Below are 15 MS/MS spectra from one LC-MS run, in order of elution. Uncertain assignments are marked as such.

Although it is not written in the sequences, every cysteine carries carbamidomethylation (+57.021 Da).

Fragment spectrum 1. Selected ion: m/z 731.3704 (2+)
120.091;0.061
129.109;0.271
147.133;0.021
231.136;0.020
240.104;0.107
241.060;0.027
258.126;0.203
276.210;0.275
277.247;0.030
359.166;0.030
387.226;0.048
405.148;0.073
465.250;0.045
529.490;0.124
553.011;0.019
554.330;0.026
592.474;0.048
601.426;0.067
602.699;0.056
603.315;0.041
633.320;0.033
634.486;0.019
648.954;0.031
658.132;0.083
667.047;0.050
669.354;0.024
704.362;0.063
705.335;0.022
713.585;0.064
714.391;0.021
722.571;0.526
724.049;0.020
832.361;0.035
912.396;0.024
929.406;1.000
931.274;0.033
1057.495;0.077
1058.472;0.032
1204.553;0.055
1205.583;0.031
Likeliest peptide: EQFKPQATRDLE 60%; anything else 40%
Interpreted peaks:
* 633.320 = y5
* 704.362 = y6

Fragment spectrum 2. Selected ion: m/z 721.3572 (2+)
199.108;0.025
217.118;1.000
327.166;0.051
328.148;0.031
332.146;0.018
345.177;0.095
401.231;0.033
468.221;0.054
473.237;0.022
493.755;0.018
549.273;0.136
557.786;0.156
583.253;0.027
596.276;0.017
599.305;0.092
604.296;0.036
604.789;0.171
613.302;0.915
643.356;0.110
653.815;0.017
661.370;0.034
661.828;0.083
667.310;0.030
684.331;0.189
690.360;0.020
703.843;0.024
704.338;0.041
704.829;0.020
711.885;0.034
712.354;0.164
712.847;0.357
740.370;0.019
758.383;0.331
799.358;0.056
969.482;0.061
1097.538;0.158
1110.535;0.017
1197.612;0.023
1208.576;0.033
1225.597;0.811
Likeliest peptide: PFRIEDPNQQPT 99%
Mods: none
Monoisotopic mass: 1440.6997 Da
Precursor mass error: +0.1 ppm
Order not fixed by the main ion series: P1-R3, I4-E5, P7-N8
Interpreted peaks:
* 199.108 = y2-H2O
* 217.118 = y2
* 327.166 = y3-H2O
* 328.148 = y3-NH3
* 345.177 = y3
* 401.231 = b3
* 468.221 = int. PNQQ
* 473.237 = y4
* 549.273 = b9^2
* 604.296 = b10-H2O^2
* 604.789 = b10-NH3^2
* 613.302 = b10^2
* 643.356 = b5
* 661.828 = b11^2
* 667.310 = y6-NH3
* 684.331 = y6
* 712.354 = parent-H2O^2
* 712.847 = parent-NH3^2
* 740.370 = b6-H2O
* 758.383 = b6
* 799.358 = y7
* 969.482 = b8
* 1097.538 = b9
* 1208.576 = b10-NH3
* 1225.597 = b10

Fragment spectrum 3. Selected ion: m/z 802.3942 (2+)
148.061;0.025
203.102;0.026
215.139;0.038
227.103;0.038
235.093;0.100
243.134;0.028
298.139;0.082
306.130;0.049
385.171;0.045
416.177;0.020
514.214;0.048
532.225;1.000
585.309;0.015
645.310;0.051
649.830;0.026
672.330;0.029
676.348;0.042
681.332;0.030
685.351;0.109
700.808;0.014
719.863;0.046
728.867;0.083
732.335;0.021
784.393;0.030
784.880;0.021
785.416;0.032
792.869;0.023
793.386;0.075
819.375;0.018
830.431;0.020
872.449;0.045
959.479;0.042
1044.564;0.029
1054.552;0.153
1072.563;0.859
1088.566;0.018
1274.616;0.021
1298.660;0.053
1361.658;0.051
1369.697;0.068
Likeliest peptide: EISGERLSSIPEASE 99%
Mods: none
Monoisotopic mass: 1602.7737 Da
Precursor mass error: +0.1 ppm
Order not fixed by the main ion series: E1-I2, G4-E5
Interpreted peaks:
* 148.061 = y1
* 215.139 = a2
* 227.103 = int. PE
* 235.093 = y2
* 243.134 = b2
* 298.139 = int. PEA
* 306.130 = y3
* 385.171 = int. PEAS
* 514.214 = y5-H2O
* 532.225 = y5
* 585.309 = b11^2
* 645.310 = y6
* 649.830 = b12^2
* 672.330 = b6
* 676.348 = b13-H2O^2
* 681.332 = y13^2
* 685.351 = b13^2
* 719.863 = b14-H2O^2
* 728.867 = b14^2
* 732.335 = y7
* 785.416 = b7
* 793.386 = parent-H2O^2
* 819.375 = y8
* 872.449 = b8
* 959.479 = b9
* 1044.564 = a10
* 1054.552 = b10-H2O
* 1072.563 = b10
* 1088.566 = y10
* 1274.616 = y12
* 1298.660 = b12
* 1361.658 = y13
* 1369.697 = b13

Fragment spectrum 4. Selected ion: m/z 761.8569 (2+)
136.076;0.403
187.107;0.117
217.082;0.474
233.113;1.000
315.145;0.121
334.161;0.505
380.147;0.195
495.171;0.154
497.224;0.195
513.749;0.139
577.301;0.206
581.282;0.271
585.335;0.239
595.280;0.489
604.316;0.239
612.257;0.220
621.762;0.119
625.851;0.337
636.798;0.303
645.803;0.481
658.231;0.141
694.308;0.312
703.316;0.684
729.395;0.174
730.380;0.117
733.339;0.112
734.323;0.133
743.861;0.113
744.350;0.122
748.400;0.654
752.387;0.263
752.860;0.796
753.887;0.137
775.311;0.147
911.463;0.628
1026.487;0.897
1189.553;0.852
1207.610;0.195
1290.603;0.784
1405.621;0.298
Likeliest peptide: SEVRIYYDYTDV 99%
Mods: none
Monoisotopic mass: 1521.6987 Da
Precursor mass error: +0.3 ppm
Order not fixed by the main ion series: S1-E2, V3-I5
Interpreted peaks:
* 136.076 = Y immonium
* 217.082 = b2
* 233.113 = y2
* 334.161 = y3
* 380.147 = int. DYT
* 495.171 = int. DYTD
* 497.224 = y4
* 513.749 = b8^2
* 585.335 = b5
* 595.280 = b9^2
* 612.257 = y5
* 636.798 = b10-H2O^2
* 645.803 = b10^2
* 694.308 = b11-H2O^2
* 703.316 = b11^2
* 748.400 = b6
* 775.311 = y6
* 911.463 = b7
* 1026.487 = b8
* 1189.553 = b9
* 1290.603 = b10
* 1405.621 = b11

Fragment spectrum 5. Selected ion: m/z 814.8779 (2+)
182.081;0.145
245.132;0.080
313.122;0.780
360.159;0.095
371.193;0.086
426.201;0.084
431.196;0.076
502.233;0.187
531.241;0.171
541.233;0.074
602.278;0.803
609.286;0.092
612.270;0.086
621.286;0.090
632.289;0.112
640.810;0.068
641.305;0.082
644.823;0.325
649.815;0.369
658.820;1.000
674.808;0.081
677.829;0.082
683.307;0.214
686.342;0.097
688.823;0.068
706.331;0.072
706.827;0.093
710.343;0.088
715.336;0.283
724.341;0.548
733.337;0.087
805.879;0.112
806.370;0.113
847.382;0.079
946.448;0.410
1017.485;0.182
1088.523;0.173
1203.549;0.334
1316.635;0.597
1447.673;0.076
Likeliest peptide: SKDAETTNVAADLMY 99%
Mods: none
Monoisotopic mass: 1627.7400 Da
Precursor mass error: +0.8 ppm
Order not fixed by the main ion series: S1-E5
Interpreted peaks:
* 182.081 = y1
* 245.132 = int. LM
* 313.122 = y2
* 360.159 = int. DLM
* 371.193 = int. AADL
* 431.196 = int. ADLM
* 531.241 = b5
* 541.233 = y4
* 602.278 = b12^2
* 612.270 = y5
* 632.289 = b6
* 649.815 = b13-H2O^2
* 658.820 = b13^2
* 683.307 = y6
* 724.341 = b14^2
* 733.337 = b7
* 805.879 = parent-H2O^2
* 806.370 = parent-NH3^2
* 847.382 = b8
* 946.448 = b9
* 1017.485 = b10
* 1088.523 = b11
* 1203.549 = b12
* 1316.635 = b13
* 1447.673 = b14

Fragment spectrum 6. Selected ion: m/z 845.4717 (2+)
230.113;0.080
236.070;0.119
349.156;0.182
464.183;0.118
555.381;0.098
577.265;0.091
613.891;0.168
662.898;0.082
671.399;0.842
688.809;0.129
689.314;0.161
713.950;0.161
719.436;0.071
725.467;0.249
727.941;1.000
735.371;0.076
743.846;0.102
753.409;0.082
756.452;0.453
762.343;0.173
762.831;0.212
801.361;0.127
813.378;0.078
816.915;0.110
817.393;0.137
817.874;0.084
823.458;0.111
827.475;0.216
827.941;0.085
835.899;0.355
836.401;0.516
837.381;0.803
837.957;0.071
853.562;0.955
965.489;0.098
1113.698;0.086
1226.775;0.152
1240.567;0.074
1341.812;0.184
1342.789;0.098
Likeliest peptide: LAALRVTKPYLDIGC 99%
Mods: only the fixed ones
Monoisotopic mass: 1688.9284 Da
Precursor mass error: +0.3 ppm
Order not fixed by the main ion series: L1-A2, A3-T7, P9-Y10
Interpreted peaks:
* 236.070 = y2
* 349.156 = y3
* 464.183 = y4
* 577.265 = y5
* 613.891 = b11^2
* 671.399 = b12^2
* 719.436 = b13-NH3^2
* 725.467 = b7
* 727.941 = b13^2
* 753.409 = y13^2
* 756.452 = b14^2
* 837.381 = y7
* 853.562 = b8
* 965.489 = y8
* 1226.775 = b11

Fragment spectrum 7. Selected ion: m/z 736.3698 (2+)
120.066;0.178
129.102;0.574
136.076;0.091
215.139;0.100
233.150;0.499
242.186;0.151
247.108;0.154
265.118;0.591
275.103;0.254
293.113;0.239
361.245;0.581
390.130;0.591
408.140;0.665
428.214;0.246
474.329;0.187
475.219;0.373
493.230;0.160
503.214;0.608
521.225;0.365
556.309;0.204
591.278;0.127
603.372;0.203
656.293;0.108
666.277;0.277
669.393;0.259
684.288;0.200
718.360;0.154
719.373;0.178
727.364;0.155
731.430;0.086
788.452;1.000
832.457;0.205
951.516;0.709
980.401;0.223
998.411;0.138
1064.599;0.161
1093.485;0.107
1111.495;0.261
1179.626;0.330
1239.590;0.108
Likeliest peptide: EYDLYGQELKLT 99%
Mods: none
Monoisotopic mass: 1470.7242 Da
Precursor mass error: +0.6 ppm
Order not fixed by the main ion series: E1-Y2
Interpreted peaks:
* 120.066 = y1
* 136.076 = Y immonium
* 215.139 = y2-H2O
* 233.150 = y2
* 242.186 = int. LK
* 265.118 = a2
* 275.103 = b2-H2O
* 293.113 = b2
* 361.245 = y3
* 390.130 = b3-H2O
* 408.140 = b3
* 428.214 = int. GQEL
* 474.329 = y4
* 493.230 = a4
* 503.214 = b4-H2O
* 521.225 = b4
* 603.372 = y5
* 656.293 = a5
* 666.277 = b5-H2O
* 684.288 = b5
* 727.364 = parent-H2O^2
* 731.430 = y6
* 788.452 = y7
* 951.516 = y8
* 980.401 = b8-H2O
* 998.411 = b8
* 1064.599 = y9
* 1093.485 = b9-H2O
* 1111.495 = b9
* 1179.626 = y10
* 1239.590 = b10

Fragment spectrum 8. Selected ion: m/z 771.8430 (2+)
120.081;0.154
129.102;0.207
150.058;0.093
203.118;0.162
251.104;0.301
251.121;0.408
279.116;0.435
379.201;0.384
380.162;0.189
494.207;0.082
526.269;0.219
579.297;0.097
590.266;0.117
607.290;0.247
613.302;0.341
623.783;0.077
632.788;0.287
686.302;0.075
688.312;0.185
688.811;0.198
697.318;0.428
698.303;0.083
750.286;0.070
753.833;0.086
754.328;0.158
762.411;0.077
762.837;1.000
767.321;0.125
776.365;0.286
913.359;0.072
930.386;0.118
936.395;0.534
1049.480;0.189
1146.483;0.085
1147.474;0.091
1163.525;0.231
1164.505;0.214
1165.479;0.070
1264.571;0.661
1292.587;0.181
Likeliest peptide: FMTNLCYSFKTM 99%
Mods: only the fixed ones
Monoisotopic mass: 1541.6717 Da
Precursor mass error: -0.2 ppm
Order not fixed by the main ion series: none
Interpreted peaks:
* 120.081 = F immonium
* 150.058 = y1
* 251.104 = y2
* 251.121 = a2
* 279.116 = b2
* 379.201 = y3
* 380.162 = b3
* 494.207 = b4
* 526.269 = y4
* 579.297 = a5
* 590.266 = b5-NH3
* 607.290 = b5
* 613.302 = y5
* 623.783 = y10-H2O^2
* 632.788 = y10^2
* 688.312 = b11-H2O^2
* 688.811 = b11-NH3^2
* 697.318 = b11^2
* 698.303 = y11^2
* 762.837 = parent-H2O^2
* 767.321 = b6
* 776.365 = y6
* 913.359 = b7-NH3
* 930.386 = b7
* 936.395 = y7
* 1049.480 = y8
* 1146.483 = b9-H2O
* 1163.525 = y9
* 1264.571 = y10
* 1292.587 = b10

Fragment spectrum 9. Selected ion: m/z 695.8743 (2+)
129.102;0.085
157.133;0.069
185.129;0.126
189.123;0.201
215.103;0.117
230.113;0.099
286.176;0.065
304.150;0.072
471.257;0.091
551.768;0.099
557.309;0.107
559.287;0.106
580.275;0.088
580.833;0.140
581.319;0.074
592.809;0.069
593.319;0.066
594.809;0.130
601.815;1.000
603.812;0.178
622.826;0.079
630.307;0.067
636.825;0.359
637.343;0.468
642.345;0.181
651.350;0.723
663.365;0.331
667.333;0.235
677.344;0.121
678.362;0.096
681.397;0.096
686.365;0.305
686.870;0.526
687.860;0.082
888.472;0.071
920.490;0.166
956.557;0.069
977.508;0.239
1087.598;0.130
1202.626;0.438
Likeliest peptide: ALTQGPLKFMDVA 99%
Mods: none
Monoisotopic mass: 1389.7326 Da
Precursor mass error: +1.0 ppm
Order not fixed by the main ion series: A1-L2, P6-L7, K8-F9
Interpreted peaks:
* 157.133 = a2
* 185.129 = b2
* 189.123 = y2
* 215.103 = int. DV
* 230.113 = int. TQ
* 286.176 = b3
* 304.150 = y3
* 471.257 = b5
* 592.809 = b11-H2O^2
* 594.809 = y11-H2O^2
* 601.815 = b11^2
* 603.812 = y11^2
* 642.345 = b12-H2O^2
* 651.350 = b12^2
* 681.397 = b7
* 686.870 = parent-H2O^2
* 920.490 = y8
* 956.557 = b9
* 977.508 = y9
* 1087.598 = b10
* 1202.626 = b11

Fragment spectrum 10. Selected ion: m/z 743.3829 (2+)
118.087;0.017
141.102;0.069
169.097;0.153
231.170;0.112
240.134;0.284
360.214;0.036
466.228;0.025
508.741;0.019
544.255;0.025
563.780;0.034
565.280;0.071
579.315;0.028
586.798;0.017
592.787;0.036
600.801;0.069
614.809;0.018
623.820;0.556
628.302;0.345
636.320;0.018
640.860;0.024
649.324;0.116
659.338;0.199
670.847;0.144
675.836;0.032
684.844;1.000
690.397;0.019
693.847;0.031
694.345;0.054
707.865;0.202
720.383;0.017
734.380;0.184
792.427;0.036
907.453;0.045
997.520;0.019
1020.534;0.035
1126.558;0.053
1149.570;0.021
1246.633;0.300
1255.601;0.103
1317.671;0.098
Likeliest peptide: APAPELDRFEELV 99%
Mods: none
Monoisotopic mass: 1484.7511 Da
Precursor mass error: +0.1 ppm
Order not fixed by the main ion series: none
Interpreted peaks:
* 118.087 = y1
* 141.102 = a2
* 169.097 = b2
* 231.170 = y2
* 240.134 = b3
* 360.214 = y3
* 466.228 = b5
* 563.780 = b10^2
* 579.315 = b6
* 614.809 = y10-H2O^2
* 623.820 = y10^2
* 628.302 = b11^2
* 636.320 = y5
* 659.338 = y11^2
* 675.836 = b12-H2O^2
* 684.844 = b12^2
* 694.345 = b7
* 707.865 = y12^2
* 734.380 = parent-H2O^2
* 792.427 = y6
* 907.453 = y7
* 997.520 = b9
* 1020.534 = y8
* 1126.558 = b10
* 1149.570 = y9
* 1246.633 = y10
* 1255.601 = b11
* 1317.671 = y11

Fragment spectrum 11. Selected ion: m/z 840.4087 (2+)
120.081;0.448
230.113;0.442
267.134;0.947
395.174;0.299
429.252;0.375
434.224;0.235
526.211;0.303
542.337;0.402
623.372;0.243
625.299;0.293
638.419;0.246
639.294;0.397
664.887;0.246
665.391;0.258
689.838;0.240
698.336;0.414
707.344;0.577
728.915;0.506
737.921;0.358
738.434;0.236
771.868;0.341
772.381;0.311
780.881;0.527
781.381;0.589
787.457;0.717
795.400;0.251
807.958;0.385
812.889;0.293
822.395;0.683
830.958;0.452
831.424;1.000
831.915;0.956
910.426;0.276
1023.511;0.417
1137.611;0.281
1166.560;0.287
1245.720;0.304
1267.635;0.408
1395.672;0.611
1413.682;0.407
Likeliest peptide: EPWMILREETQFT 85%; anything else 15%
Mods: none
Monoisotopic mass: 1678.8025 Da
Precursor mass error: +0.2 ppm
Order not fixed by the main ion series: E1-W3, M4-I5, R7-Q11
Interpreted peaks:
* 120.081 = F immonium
* 230.113 = int. TQ
* 267.134 = y2
* 395.174 = b3-H2O
* 526.211 = b4-H2O
* 639.294 = b5-H2O
* 698.336 = b11-H2O^2
* 707.344 = b11^2
* 771.868 = b12-H2O^2
* 780.881 = b12^2
* 781.381 = b12^2 iso1
* 910.426 = y7
* 1023.511 = y8
* 1166.560 = b9-H2O
* 1267.635 = y10
* 1395.672 = b11-H2O
* 1413.682 = b11

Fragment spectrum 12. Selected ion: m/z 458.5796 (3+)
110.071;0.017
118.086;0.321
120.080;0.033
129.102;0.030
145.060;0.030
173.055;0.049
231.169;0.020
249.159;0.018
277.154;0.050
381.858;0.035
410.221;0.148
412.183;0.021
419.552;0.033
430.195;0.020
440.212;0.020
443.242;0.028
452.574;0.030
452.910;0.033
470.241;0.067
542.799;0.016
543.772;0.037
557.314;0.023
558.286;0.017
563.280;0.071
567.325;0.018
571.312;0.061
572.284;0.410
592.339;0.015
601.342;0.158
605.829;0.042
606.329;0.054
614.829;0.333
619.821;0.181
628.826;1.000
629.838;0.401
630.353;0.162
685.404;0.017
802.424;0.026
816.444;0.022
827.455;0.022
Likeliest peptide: DGGSLKMIHFGLV 99%
Mods: none
Monoisotopic mass: 1372.7173 Da
Precursor mass error: -0.2 ppm
Order not fixed by the main ion series: D1-G2, G3-L5
Interpreted peaks:
* 110.071 = H immonium
* 118.086 = y1
* 120.080 = F immonium
* 145.060 = a2
* 173.055 = b2
* 231.169 = y2
* 412.183 = b5-H2O
* 430.195 = b5
* 452.574 = parent-H2O^3
* 452.910 = parent-NH3^3
* 470.241 = b9^2
* 543.772 = b10^2
* 558.286 = b6
* 563.280 = b11-H2O^2
* 572.284 = b11^2
* 592.339 = y11-H2O^2
* 601.342 = y11^2
* 619.821 = b12-H2O^2
* 628.826 = b12^2
* 685.404 = y6
* 802.424 = b8
* 816.444 = y7

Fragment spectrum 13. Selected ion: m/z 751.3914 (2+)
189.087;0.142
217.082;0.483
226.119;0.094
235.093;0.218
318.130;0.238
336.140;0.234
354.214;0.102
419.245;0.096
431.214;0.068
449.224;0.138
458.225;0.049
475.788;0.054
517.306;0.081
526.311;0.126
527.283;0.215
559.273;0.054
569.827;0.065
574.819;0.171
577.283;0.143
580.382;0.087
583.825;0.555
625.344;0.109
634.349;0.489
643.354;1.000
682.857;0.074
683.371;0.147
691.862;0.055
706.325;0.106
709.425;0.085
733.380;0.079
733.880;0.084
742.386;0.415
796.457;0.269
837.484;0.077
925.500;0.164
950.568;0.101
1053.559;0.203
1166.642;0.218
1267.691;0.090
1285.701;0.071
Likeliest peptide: DTPQKLLEQLTDT 99%
Mods: none
Monoisotopic mass: 1500.7672 Da
Precursor mass error: +0.7 ppm
Order not fixed by the main ion series: D1-T2, P3-L6
Interpreted peaks:
* 189.087 = a2
* 217.082 = b2
* 226.119 = int. PQ
* 235.093 = y2
* 318.130 = y3-H2O
* 336.140 = y3
* 354.214 = int. PQK
* 431.214 = y4-H2O
* 449.224 = y4
* 458.225 = int. QLTD
* 527.283 = b9^2
* 559.273 = y5-H2O
* 574.819 = b10-H2O^2
* 577.283 = y5
* 580.382 = int. PQKLL
* 583.825 = b10^2
* 625.344 = b11-H2O^2
* 634.349 = b11^2
* 643.354 = y11^2
* 682.857 = b12-H2O^2
* 683.371 = b6
* 691.862 = b12^2
* 706.325 = y6
* 709.425 = int. PQKLLE
* 742.386 = parent-H2O^2
* 796.457 = b7
* 925.500 = b8
* 1053.559 = b9
* 1166.642 = b10
* 1267.691 = b11
* 1285.701 = y11

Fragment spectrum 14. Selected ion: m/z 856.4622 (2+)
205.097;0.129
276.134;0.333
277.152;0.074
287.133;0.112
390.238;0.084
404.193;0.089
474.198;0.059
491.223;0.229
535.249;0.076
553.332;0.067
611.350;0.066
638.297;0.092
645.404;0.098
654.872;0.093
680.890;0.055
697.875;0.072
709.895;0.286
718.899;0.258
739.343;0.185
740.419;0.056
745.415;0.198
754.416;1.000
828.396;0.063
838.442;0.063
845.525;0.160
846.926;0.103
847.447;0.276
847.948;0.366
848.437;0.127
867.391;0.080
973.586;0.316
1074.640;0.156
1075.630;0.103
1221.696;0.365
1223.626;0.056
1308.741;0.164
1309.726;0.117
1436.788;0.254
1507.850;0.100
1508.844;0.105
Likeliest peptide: YLLVRSLQTFSQAW 99%
Mods: none
Monoisotopic mass: 1710.9093 Da
Precursor mass error: +0.3 ppm
Order not fixed by the main ion series: Y1-L2, S6-L7
Interpreted peaks:
* 205.097 = y1
* 276.134 = y2
* 277.152 = b2
* 287.133 = int. SQA
* 390.238 = b3
* 404.193 = y3
* 474.198 = y4-NH3
* 491.223 = y4
* 611.350 = b10^2
* 638.297 = y5
* 645.404 = b5
* 654.872 = b11^2
* 709.895 = b12-H2O^2
* 718.899 = b12^2
* 739.343 = y6
* 745.415 = b13-H2O^2
* 754.416 = b13^2
* 845.525 = b7
* 847.447 = parent-H2O^2
* 847.948 = parent-NH3^2
* 867.391 = y7
* 973.586 = b8
* 1074.640 = b9
* 1221.696 = b10
* 1223.626 = y10
* 1308.741 = b11
* 1436.788 = b12
* 1507.850 = b13
* 1508.844 = b13 iso1

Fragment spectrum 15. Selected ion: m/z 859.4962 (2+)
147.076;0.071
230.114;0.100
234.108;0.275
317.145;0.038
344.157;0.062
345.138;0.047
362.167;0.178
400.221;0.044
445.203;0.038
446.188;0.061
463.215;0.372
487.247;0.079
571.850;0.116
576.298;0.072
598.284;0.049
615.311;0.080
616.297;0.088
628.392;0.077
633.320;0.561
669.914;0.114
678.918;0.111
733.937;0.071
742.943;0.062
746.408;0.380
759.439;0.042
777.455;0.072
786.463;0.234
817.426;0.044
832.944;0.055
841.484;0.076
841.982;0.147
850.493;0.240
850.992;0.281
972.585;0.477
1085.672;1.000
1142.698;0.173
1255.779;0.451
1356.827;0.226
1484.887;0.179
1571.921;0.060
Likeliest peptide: TVIREFILLGLTQSQ 95%
Mods: none
Monoisotopic mass: 1716.9774 Da
Precursor mass error: +0.2 ppm
Order not fixed by the main ion series: T1-V2, I3-L8
Interpreted peaks:
* 147.076 = y1
* 230.114 = int. TQ
* 234.108 = y2
* 317.145 = int. TQS
* 344.157 = y3-H2O
* 345.138 = y3-NH3
* 362.167 = y3
* 400.221 = int. GLTQ
* 445.203 = y4-H2O
* 446.188 = y4-NH3
* 463.215 = y4
* 571.850 = b10^2
* 576.298 = y5
* 615.311 = y6-H2O
* 616.297 = y6-NH3
* 628.392 = b11^2
* 633.320 = y6
* 669.914 = b12-H2O^2
* 678.918 = b12^2
* 733.937 = b13-H2O^2
* 742.943 = b13^2
* 759.439 = y13^2
* 777.455 = b14-H2O^2
* 786.463 = b14^2
* 850.493 = parent-H2O^2
* 850.992 = parent-H2O^2 iso1
* 972.585 = b8
* 1085.672 = b9
* 1142.698 = b10
* 1255.779 = b11
* 1356.827 = b12
* 1484.887 = b13
* 1571.921 = b14

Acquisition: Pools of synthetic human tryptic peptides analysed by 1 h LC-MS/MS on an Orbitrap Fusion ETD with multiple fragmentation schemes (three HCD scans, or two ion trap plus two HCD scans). Sample conditions: run type: standard. Peptide fragmentation: HCD. Origin: chemical peptide synthesis.